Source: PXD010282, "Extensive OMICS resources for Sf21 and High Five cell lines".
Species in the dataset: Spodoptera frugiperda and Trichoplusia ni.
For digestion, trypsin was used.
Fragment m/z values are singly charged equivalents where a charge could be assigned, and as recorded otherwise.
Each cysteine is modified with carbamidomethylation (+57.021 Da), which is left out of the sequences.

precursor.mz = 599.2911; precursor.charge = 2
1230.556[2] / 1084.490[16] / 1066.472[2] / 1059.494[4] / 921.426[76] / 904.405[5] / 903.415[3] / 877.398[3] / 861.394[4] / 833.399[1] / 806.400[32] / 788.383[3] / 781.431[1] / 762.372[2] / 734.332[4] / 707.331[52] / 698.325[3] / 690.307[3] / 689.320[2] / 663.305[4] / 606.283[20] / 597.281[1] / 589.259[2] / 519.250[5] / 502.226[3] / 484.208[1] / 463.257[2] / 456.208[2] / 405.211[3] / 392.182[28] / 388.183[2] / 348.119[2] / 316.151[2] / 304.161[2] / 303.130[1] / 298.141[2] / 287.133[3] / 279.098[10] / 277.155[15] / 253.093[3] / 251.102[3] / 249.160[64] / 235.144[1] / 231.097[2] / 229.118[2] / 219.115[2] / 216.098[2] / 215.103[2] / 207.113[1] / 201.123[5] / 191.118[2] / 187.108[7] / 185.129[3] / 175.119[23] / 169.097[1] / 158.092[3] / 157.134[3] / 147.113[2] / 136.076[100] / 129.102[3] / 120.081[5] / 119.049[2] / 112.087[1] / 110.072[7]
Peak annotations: 175.12 is y1 | 304.16 is y2 | 405.21 is y3 | 519.25 is y4 | 606.28 is y5 | 707.33 is y6 | 806.40 is y7 | 921.43 is y8 | 1084.49 is y9 | 277.16 is b2 | 392.18 is b3 | 158.09 is y1-NH3 | 287.13 is y2-NH3 | 388.18 is y3-NH3 | 502.23 is y4-NH3 | 589.26 is y5-NH3 | 689.32 is y6-H2O | 690.31 is y6-NH3 | 788.38 is y7-H2O | 903.42 is y8-H2O | 904.41 is y8-NH3 | 1066.47 is y9-H2O | 877.40 is b8-NH3 | 249.16 is a2 | 187.11 is internal DV-CO | 201.12 is internal VT | 215.10 is internal DV | 216.10 is internal NT | 231.10 is internal TE | 251.10 is internal YD-CO | 279.10 is internal YD | 298.14 is internal DVT-H2O | 303.13 is internal TSN | 316.15 is internal DVT | 112.09 is immonium R-NH3 | 136.08 is immonium Y
ID: LYDVTSNTER
Match confidence: 99%
Modifications: none | Elemental formula: C50H80N14O20 | Theoretical neutral mass: 1196.5673 Da | Precursor error: +0.3 ppm | Explained intensity: 88% | Bonds covered: 9 of 9 | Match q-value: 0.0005 | Observed mass: 1196.568 Da